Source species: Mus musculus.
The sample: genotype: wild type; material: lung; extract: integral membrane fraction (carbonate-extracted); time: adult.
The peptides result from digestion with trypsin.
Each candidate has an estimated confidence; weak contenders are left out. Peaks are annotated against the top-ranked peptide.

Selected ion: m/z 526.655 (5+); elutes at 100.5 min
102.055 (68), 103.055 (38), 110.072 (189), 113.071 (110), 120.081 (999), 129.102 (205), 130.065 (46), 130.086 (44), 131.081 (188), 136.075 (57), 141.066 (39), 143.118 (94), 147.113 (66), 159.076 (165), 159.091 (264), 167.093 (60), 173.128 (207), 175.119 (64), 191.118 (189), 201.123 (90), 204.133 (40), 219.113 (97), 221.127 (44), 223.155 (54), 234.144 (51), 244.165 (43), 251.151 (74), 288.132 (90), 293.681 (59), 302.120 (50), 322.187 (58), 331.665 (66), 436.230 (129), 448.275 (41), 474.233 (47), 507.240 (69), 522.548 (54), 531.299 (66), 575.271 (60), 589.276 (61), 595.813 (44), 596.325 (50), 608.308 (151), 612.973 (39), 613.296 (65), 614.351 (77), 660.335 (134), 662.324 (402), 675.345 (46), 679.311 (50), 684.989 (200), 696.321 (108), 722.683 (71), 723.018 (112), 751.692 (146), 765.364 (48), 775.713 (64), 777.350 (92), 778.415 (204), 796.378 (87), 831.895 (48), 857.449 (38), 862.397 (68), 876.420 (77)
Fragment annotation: 175.12 = y1 +R | 322.19 = y2 +F | 436.23 = y3 +N | 662.32 = y5 +PE | 331.67 = y5++ | 777.35 = y6 +D | 876.42 = y7 +V | 507.24 = y8++ +H | 765.36 = y12++ | 862.40 = y13++ +H(cam) | 575.27 = y13+++ | 612.97 = y14+++ +L | 684.99 = y16+++ +SE | 722.68 = y17+++ +L | 751.69 = y18+++ +S | 159.08 = b2 +GT | 141.07 = b2-H2O | 288.13 = b3-H2O | 131.08 = a2 | 173.13 = internal SL-CO | 191.12 = internal FA-CO | 201.12 = internal SL | 219.11 = internal FA | 223.16 = internal LH-CO | 251.15 = internal LH | 102.06 = E immonium | 110.07 = H immonium | 120.08 = F immonium | 723.02 = y17+++ iso1
Best candidate: GTFASLSELH(cam)C(cam)DKLHVDPENFR (75%); alternatively GTFASLSELHC(cam)DK(cam)LHVDPENFR (5%)